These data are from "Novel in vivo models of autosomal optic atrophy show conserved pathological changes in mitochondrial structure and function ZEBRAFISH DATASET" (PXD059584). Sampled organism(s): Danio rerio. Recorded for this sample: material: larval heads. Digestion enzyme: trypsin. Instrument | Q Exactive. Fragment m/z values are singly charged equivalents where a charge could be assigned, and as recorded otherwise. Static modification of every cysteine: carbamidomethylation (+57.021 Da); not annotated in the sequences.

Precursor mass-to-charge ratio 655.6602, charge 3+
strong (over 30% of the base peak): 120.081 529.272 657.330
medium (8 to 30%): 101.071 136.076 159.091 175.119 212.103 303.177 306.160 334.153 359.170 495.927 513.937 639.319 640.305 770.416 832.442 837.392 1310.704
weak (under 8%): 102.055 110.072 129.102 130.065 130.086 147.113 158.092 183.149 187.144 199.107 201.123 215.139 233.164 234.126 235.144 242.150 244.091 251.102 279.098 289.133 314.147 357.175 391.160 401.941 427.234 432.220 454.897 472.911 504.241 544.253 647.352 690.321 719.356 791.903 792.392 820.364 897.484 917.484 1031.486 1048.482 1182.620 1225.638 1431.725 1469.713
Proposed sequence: WFINEFPNFIQPEAGR (confidence 99%)
Elemental formula: C94H129N23O24 | Monoisotopic mass: 1963.9581 Da | Backbone bonds with an ion: 10 of 15 | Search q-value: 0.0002 | Organism: Danio rerio | Residues whose order the peaks leave open: W1-F2, I3-E5, P7-N8, A14-G15
Labelled peaks: 101.071: Q immonium; 102.055: E immonium; 120.081: F immonium; 158.092: y1-NH3; 159.091: W immonium; 175.119: y1; 212.103: internal-PN; 242.150: internal-IQ; 244.091: internal-NE; 303.177: y3; 306.160: a2; 334.153: b2; 357.175: internal-INE; 359.170: internal-FPN; 391.160: internal-NEF; 432.220: y4; 504.241: internal-FINE; 529.272: y5; 544.253: b4-NH3; 639.319: y6-H2O; 640.305: y6-NH3; 657.330: y6; 690.321: b5; 770.416: y7; 820.364: b6-NH3; 837.392: b6; 917.484: y8; 1048.482: b8